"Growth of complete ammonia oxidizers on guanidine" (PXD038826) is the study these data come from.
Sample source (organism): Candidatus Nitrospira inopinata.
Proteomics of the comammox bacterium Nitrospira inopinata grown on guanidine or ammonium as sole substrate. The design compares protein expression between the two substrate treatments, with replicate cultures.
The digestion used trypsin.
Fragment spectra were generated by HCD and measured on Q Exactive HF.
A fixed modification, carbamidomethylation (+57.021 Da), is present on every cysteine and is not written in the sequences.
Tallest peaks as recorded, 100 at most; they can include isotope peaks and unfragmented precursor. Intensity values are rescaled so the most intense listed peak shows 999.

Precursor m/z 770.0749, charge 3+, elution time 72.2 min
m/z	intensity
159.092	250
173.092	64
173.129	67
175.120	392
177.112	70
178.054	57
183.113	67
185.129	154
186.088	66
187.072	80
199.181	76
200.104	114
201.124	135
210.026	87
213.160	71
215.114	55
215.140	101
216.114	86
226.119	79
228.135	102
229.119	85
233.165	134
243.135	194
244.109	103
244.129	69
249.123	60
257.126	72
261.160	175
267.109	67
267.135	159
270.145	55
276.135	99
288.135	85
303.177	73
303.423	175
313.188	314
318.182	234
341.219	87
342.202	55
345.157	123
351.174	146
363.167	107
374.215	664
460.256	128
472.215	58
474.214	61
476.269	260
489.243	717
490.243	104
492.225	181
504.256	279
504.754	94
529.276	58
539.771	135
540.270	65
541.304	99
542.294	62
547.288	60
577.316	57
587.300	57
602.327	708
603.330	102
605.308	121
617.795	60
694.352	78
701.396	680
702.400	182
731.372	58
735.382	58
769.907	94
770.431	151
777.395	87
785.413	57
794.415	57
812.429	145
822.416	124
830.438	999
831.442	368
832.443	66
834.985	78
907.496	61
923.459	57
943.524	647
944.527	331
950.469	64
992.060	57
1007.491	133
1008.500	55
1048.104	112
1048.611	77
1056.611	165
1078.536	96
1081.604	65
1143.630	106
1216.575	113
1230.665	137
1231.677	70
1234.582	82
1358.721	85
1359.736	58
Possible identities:
#1 LAQFSFQQGASSLLEVLDAQR, probability 99%
Mods: none
Formula: C102H162N28O33
Precursor mass error: +7.3 ppm
Explained intensity: 65%
Backbone bonds with an ion: 19 of 20
From protein: Putative Heavy metal efflux system, outer membrane lipoprotein (NITINOP_2328, A0A0S4KY09)
Species: Candidatus Nitrospira
Measured neutral mass: 2307.203 Da
Peak annotations: y7 = 830.438 | y4 = 489.243 | y5 = 602.327 | y6 = 701.396 | y3 = 374.215 | y8 = 943.524 | y1 = 175.120 | y7 isotope = 831.442 | y8 isotope = 944.527 | b3 = 313.188 | internal LE = 243.135 | y6 isotope = 702.400 | y9 = 1056.611 | b2 = 185.129 | y7-H2O = 812.429 | y11 = 1230.665 | internal SL = 201.124 | b9 = 1007.491 | b4 = 460.256 | b7 = 822.416 | internal QFS-H2O = 345.157 | internal AQ = 200.104 | internal QFS = 363.167 | y10 = 1143.630 | y4 isotope = 490.243 | y5 isotope = 603.330 | internal LE-CO = 215.140 | internal QF = 276.135 | b10 = 1078.536 | internal EV = 229.119 | y13 = 1358.721 | b12-H2O = 1234.582 | internal DA = 187.072 | b6 = 694.352 | y2 = 303.177 | internal QQ = 257.126 | internal VL = 213.160 | y11 isotope = 1231.677 | internal SL-CO = 173.129 | internal SL-H2O = 183.113 | y7 2nd isotope = 832.443 | internal QG = 186.088 | b8 = 950.469 | b5 = 547.288 | y14-NH3++ = 735.382 | y4-NH3 = 472.215 | b5-H2O = 529.276 | internal LEV = 342.202 | b9 isotope = 1008.500